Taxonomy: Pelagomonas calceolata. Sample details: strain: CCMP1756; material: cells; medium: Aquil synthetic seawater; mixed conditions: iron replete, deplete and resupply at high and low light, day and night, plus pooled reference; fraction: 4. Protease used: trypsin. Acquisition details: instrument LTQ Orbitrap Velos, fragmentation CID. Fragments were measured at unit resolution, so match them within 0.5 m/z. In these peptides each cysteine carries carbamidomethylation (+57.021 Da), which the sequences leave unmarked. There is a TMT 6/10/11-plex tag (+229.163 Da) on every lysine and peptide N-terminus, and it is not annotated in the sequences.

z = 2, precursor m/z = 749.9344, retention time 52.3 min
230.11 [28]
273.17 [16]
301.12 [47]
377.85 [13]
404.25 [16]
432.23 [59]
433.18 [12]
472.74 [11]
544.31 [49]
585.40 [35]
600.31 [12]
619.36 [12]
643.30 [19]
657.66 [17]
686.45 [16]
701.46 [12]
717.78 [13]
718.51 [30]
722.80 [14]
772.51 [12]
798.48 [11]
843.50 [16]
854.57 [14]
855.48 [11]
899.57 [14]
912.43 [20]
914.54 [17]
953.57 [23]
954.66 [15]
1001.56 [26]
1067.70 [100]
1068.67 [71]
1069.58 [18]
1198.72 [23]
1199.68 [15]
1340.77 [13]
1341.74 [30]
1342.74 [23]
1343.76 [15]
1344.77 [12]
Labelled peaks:
585.40 y5
798.48 y8
899.57 y9
1067.70 y11
1198.72 y12
301.12 b1
432.23 b2
600.31 b4
701.46 b5
772.51 b6
843.50 b7
914.54 b8
1001.56 b9
953.57 y10-NH3
273.17 a1
404.25 a2
433.18 b2 iso1
954.66 y10-NH3 iso1
1068.67 y11 iso1
1199.68 y12 iso1
Peptide matches:
* AMPATAAASPLLR, 0.99
Modifications: only the fixed ones; Molecular formula: C63[13C]4H116N17[15N]O18S; Theoretical neutral mass: 1497.8540 Da; Mass error: +0.1 ppm; Intensity explained: 60%; Cleavages seen: 8 of 12; Protein match: RRM domain-containing protein (PCAL00307_LOCUS7203, A0A7S3ZS12); Protein positions: 592-604; Organism: Pelagomonas calceolata